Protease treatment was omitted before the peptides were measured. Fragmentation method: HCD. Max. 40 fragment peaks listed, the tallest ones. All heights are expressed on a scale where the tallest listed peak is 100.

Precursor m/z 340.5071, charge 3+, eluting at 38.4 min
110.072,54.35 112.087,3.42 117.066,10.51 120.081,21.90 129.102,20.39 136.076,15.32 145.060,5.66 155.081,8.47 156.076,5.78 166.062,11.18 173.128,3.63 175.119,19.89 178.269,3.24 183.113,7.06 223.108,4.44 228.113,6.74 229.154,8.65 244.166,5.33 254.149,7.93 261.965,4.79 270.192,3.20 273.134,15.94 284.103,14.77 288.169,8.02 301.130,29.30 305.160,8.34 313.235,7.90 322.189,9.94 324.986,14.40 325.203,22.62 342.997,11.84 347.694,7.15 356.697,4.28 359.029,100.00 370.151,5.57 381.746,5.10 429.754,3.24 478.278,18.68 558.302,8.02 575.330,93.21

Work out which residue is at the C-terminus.
Arginine (R)

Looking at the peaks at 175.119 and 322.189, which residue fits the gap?
For a gap of 147.070, the match is phenylalanine (F), with residue mass 147.068.

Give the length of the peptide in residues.
9 amino acid residues.

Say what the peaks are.
y1 +R 175.119
y2 +F 322.189
y4 +GV 478.278
y5 +P 575.330
y5 2+ 288.169
y6 2+ +H 356.697
b2 +GS 145.060
y2-NH3 305.160
y5-NH3 558.302
a2 117.066
int(PG) 155.081
int(PGV) 254.149
int(YH-CO) 273.134
int(YH) 301.130
immonium H 110.072
immonium R-NH3 112.087
immonium F 120.081
immonium Y 136.076

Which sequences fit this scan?
GSYHPGVFR
Estimated confidence: 99%

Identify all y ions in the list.
y1, y2, y4, y5 and y6.

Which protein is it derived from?
Ras GTPase-activating protein 4 (RASA4, O43374), residues 680 to 688; the same sequence is also encoded elsewhere (other genes: 1).

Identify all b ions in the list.
b2.